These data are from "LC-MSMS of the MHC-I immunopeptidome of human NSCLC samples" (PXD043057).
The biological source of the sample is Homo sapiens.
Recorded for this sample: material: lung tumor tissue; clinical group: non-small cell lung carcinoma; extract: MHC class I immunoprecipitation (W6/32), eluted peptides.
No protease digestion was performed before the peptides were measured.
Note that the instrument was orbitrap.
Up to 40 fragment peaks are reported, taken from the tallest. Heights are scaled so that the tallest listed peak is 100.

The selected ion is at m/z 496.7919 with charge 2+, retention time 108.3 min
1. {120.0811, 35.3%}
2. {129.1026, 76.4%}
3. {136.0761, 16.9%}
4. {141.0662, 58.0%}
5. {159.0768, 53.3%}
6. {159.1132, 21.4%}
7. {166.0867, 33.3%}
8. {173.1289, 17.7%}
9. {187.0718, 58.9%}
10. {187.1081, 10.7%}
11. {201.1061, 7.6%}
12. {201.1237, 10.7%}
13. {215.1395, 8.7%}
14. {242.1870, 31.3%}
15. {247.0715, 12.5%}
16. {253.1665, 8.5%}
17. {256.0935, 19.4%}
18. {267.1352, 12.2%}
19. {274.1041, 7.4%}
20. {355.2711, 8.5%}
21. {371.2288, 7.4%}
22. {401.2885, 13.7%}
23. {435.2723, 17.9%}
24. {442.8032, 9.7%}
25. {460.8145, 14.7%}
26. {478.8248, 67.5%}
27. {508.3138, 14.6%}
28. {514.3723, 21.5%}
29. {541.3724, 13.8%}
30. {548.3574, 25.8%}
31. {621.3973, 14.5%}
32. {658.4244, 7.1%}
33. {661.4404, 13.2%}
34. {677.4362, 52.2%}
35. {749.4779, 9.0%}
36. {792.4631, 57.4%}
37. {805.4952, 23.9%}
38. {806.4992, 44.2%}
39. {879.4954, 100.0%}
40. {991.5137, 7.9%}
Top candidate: LSDYIRLI
Posterior probability: 0.50
Alternative assignments: LSDYIRLL - 0.50
The sequence fits with Ile and with Leu.
Observed mass: 991.569 Da
Matched peaks, assuming the first:
ion	m/z
y3	401.2885
y4	514.3723
y5	677.4362
y6	792.4631
y7	879.4954
b2	201.1237
a2	173.1289
Imm-Y	136.0761